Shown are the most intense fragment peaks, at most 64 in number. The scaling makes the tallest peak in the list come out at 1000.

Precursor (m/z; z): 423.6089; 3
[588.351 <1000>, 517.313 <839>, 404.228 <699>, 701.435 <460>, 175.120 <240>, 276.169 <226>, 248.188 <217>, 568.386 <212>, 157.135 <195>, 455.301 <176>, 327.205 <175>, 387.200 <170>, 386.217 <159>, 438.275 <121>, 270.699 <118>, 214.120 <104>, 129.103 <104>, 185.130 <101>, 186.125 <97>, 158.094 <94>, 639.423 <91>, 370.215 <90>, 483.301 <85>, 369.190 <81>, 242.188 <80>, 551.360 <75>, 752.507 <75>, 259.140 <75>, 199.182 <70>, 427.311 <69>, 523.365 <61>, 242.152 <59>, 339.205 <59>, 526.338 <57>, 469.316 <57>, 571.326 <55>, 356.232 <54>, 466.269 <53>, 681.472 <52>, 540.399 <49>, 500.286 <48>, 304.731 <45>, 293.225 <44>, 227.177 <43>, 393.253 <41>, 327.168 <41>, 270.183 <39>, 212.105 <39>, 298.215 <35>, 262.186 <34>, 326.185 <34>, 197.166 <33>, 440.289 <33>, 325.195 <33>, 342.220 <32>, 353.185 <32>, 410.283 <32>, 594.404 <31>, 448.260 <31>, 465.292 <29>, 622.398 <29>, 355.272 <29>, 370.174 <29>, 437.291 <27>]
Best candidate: LKNVLLALQTR
Conf.: 98%
Formula: C57H105N17O15; Calculated mass: 1267.7976 Da; Intensity explained: 77%; Protein match: Follistatin-related protein 4 (FSTL4, Q6MZW2); Observed mass: 1267.805 Da; Order taken from the database: L1-K2
Marked peaks: 157.135 = int(LA-28) | 158.094 = y1-17 | 175.120 = y1 | 185.130 = int(LA) | 186.125 = int(NV-28) | 199.182 = int(LL-28) | 214.120 = int(NV) | 227.177 = int(LL) | 242.152 = int(LQ) | 242.188 = b2 | 259.140 = y2-17 | 276.169 = y2 | 298.215 = int(LLA) | 327.205 = int(NVL) | 339.205 = b3-17 | 356.232 = b3 | 386.217 = y3-18 | 387.200 = y3-17 | 404.228 = y3 | 437.291 = b4-18 | 438.275 = b4-17 | 440.289 = int(NVLL) | 455.301 = b4 | 500.286 = y4-17 | 517.313 = y4 | 551.360 = b5-17 | 568.386 = b5 | 571.326 = y5-17 | 588.351 = y5 | 681.472 = b6 | 701.435 = y6 | 752.507 = b7

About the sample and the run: This sample is of Homo sapiens origin. Digested with trypsin. The fragments were produced by HCD.